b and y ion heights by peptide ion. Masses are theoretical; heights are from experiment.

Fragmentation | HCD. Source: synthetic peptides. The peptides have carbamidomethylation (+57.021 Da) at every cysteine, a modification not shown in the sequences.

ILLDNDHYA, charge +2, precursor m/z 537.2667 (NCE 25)
#1 227.175 [47.7] b2
#2 253.118 [1.5] y2
#3 340.259 [2.9] b3
#4 390.177 [2.5] y3
#5 411.211 [0.7] b7^2
#6 424.183 [7.7] y7^2
#7 455.286 [1.4] b4
#8 480.725 [6.3] y8^2
#9 492.743 [1.3] b8^2
#10 505.204 [1.2] y4
#11 569.329 [0.2] b5
#12 619.247 [5.9] y5
#13 684.356 [0.2] b6
#14 734.274 [23.7] y6
#15 821.415 [1.6] b7
#16 847.358 [100.0] y7
#17 960.442 [19.2] y8

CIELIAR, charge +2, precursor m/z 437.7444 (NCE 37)
#1 175.119 [39.9] y1
#2 246.156 [19.3] y2
#3 274.122 [11.4] b2
#4 359.240 [19.9] y3
#5 403.165 [6.2] b3
#6 472.324 [41.7] y4
#7 516.249 [0.2] b4
#8 601.367 [100.0] y5
#9 714.451 [13.2] y6

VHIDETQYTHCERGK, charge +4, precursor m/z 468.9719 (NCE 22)
#1 147.113 [1.0] y1
#2 233.126 [0.7] b4^2
#3 237.135 [12.4] b2
#4 296.477 [1.3] y7^3
#5 297.648 [3.1] b5^2
#6 348.172 [7.1] b6^2
#7 350.219 [3.9] b3
#8 350.831 [4.5] y8^3
#9 393.517 [4.3] y9^3
#10 393.687 [9.9] y6^2
#11 412.201 [2.7] b7^2
#12 427.200 [8.4] y10^3
#13 444.211 [29.4] y7^2
#14 470.214 [0.5] y11^3
#15 493.733 [1.0] b8^2
#16 508.556 [1.5] y12^3
#17 525.743 [100.0] y8^2
#18 546.251 [10.9] y13^3
#19 576.258 [1.5] b14^3
#20 589.772 [38.5] y9^2
#21 591.937 [4.0] y14^3
#22 594.288 [28.2] b5
#23 640.296 [8.6] y10^2
#24 649.309 [2.7] y5
#25 695.336 [9.1] b6
#26 704.817 [3.4] y11^2
#27 762.331 [4.8] y12^2
#28 786.368 [1.0] y6
#29 823.394 [7.5] b7

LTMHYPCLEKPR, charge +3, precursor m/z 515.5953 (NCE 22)
#1 175.119 [16.6] y1
#2 200.637 [3.7] y3^2
#3 215.139 [33.7] b2
#4 265.158 [4.5] y4^2
#5 272.172 [14.6] y2
#6 321.700 [5.0] y5^2
#7 372.181 [3.2] b6^2
#8 400.267 [12.2] y3
#9 450.242 [30.7] y7^2
#10 452.196 [11.9] b7^2
#11 483.238 [16.2] b4
#12 508.738 [5.8] b8^2
#13 529.309 [30.0] y4
#14 531.774 [62.6] y8^2
#15 600.303 [88.6] y9^2
#16 642.393 [13.8] y5
#17 646.302 [7.2] b5
#18 665.823 [100.0] y10^2
#19 716.347 [41.8] y11^2
#20 899.477 [15.3] y7
#21 903.385 [4.2] b7
#22 1062.540 [4.7] y8
#23 1145.512 [3.0] b9

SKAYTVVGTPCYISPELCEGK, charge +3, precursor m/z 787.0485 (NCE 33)
#1 147.113 [15.2] y1
#2 204.134 [10.0] y2
#3 216.134 [9.1] b2
#4 247.107 [5.7] y4^2
#5 287.171 [5.8] b3
#6 333.177 [11.8] y3
#7 416.697 [28.9] y7^2
#8 460.213 [10.1] y8^2
#9 493.208 [35.7] y4
#10 551.282 [8.5] b5
#11 606.292 [29.3] y5
#12 650.351 [21.1] b6
#13 726.828 [13.1] y12^2
#14 735.334 [18.7] y6
#15 749.419 [13.8] b7
#16 806.441 [8.3] b8
#17 832.387 [92.6] y7
#18 907.488 [24.3] b9
#19 919.419 [100.0] y8
#20 1032.503 [33.0] y9
#21 1164.572 [8.2] b11
#22 1195.566 [18.7] y10
#23 1355.597 [8.4] y11
#24 1452.650 [7.3] y12

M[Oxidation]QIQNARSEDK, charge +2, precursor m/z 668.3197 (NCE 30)
#1 147.113 [20.0] y1
#2 262.140 [60.3] y2
#3 276.101 [84.5] b2
#4 389.185 [52.9] b3
#5 391.182 [15.6] y3
#6 478.214 [14.5] y4
#7 517.244 [13.4] b4
#8 530.773 [16.7] y9^2
#9 594.802 [18.5] y10^2
#10 705.353 [19.2] y6
#11 819.396 [46.3] y7
#12 947.454 [100.0] y8
#13 1060.538 [98.5] y9
#14 1074.500 [41.1] b9
#15 1189.527 [23.1] b10

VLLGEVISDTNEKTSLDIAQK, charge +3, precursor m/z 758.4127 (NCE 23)
#1 147.113 [3.5] y1
#2 213.160 [58.2] b2
#3 326.244 [7.9] b3
#4 346.208 [4.5] y3
#5 383.265 [3.0] b4
#6 459.293 [3.2] y4
#7 512.308 [10.2] b5
#8 574.320 [3.5] y5
#9 611.376 [13.1] b6
#10 674.359 [5.8] y12^2
#11 731.873 [6.7] y13^2
#12 774.436 [5.2] y7
#13 775.389 [31.5] y14^2
#14 831.931 [38.4] y15^2
#15 875.483 [3.9] y8
#16 881.465 [35.2] y16^2
#17 945.986 [14.9] y17^2
#18 974.497 [81.5] y18^2
#19 1027.567 [4.7] b10
#20 1031.039 [100.0] y19^2
#21 1087.581 [8.1] y20^2

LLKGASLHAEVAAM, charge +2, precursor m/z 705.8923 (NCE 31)
#1 150.058 [34.8] y1
#2 221.095 [29.1] y2
#3 227.175 [19.8] b2
#4 292.133 [8.7] y3
#5 355.270 [2.8] b3
#6 391.201 [3.7] y4
#7 410.756 [13.9] b8^2
#8 412.292 [4.7] b4
#9 446.274 [14.0] b9^2
#10 483.329 [3.9] b5
#11 510.795 [100.0] b10^2
#12 560.330 [70.5] b11^2
#13 592.808 [10.4] y12^2
#14 595.848 [80.5] b12^2
#15 631.367 [33.2] b13^2
#16 649.350 [5.8] y13^2
#17 683.445 [5.4] b7
#18 728.340 [8.8] y7
#19 820.504 [7.1] b8
#20 891.541 [7.8] b9
#21 928.456 [3.8] y9
#22 1020.584 [9.9] b10
#23 1056.514 [17.8] y11
#24 1119.652 [9.9] b11
#25 1184.609 [12.5] y12
#26 1190.689 [10.5] b12
#27 1261.726 [3.9] b13

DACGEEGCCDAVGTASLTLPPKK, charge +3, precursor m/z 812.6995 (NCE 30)
#1 147.113 [4.8] y1
#2 187.071 [16.9] b2
#3 347.102 [39.4] b3
#4 372.261 [6.7] y3
#5 469.313 [100.0] y4
#6 533.166 [10.8] b5
#7 556.837 [5.6] y11^2
#8 582.397 [6.7] y5
#9 662.209 [6.9] b6
#10 683.445 [9.4] y6
#11 796.529 [5.4] y7
#12 883.561 [17.7] y8
#13 887.945 [11.8] y17^2
#14 952.466 [10.3] y18^2
#15 954.598 [10.7] y9
#16 1039.291 [6.2] b9
#17 1045.498 [15.9] y20^2
#18 1055.646 [7.6] y10
#19 1112.667 [53.2] y11
#20 1125.514 [4.2] y21^2
#21 1211.736 [13.4] y12
#22 1282.773 [5.5] y13

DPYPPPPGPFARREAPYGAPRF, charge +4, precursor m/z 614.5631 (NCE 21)
#1 166.086 [5.8] y1
#2 213.087 [18.9] b2
#3 376.150 [24.4] b3
#4 419.240 [0.4] y3
#5 473.203 [3.8] b4
#6 596.981 [1.2] y16^3
#7 629.332 [9.4] y17^3
#8 661.683 [36.2] y18^3
#9 694.034 [100.0] y19^3
#10 748.388 [9.1] y20^3
#11 817.931 [2.4] y14^2
#12 943.495 [0.9] y17^2
#13 992.021 [0.6] y18^2